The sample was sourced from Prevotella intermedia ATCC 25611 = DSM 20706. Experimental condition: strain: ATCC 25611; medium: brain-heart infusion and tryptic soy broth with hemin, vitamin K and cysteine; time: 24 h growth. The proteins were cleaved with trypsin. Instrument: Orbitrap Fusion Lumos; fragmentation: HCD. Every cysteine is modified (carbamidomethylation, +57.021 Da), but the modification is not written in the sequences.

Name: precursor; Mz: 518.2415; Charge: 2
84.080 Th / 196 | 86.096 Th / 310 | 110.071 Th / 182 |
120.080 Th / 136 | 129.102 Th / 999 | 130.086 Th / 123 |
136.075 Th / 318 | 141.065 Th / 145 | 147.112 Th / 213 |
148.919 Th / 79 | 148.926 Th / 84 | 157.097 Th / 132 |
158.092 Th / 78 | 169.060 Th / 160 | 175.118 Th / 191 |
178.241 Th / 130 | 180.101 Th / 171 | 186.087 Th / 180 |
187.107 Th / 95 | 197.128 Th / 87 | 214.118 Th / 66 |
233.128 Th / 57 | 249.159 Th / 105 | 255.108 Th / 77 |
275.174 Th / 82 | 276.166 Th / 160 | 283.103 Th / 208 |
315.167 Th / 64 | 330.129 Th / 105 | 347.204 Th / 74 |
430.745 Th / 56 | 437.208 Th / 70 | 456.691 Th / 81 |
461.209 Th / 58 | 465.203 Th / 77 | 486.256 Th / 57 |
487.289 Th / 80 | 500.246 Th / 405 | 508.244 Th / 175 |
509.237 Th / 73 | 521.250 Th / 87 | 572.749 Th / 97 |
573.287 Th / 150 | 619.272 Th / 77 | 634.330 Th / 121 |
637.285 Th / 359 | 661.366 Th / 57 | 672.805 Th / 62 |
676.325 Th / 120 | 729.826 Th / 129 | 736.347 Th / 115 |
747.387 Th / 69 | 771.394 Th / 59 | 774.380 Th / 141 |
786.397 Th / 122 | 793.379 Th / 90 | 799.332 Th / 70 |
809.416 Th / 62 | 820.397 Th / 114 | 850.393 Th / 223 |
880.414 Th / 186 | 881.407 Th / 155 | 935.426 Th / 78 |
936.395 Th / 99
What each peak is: y1 +K (147.112); y3 +M[+15.9949]E[+14.0157] (437.208); y4 +A (508.244); y5 +E (637.285); y6 +V (736.347); y7 +G (793.379); y8 +G (850.393); b2 +AN (186.087); y1-H2O (129.102); y1-NH3 (130.086); y5-CH4SO (573.287); y5-H2O (619.272); y8-CH4SO (786.397); b2-NH3 (169.060); b4-NH3 (283.103); a2 (158.092); parent-H2O++ (509.237); internal-GGV (214.118); imm K-NH3 (84.080)
Proposed sequence: ANGGVEAM[+15.9949]E[+14.0157]K - highly likely
Modified residues: oxidation on M8 and methylation on E9; Molecular formula: C41H70N12O17S; Monoisotopic mass: 1034.4703 Da; Backbone bonds with an ion: 7 of 9; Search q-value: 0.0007; From protein: Phosphoserine aminotransferase (serC, A0A2D3L5L3); Species: Prevotella intermedia; Residues whose order the peaks leave open: A1-N2, M8-E9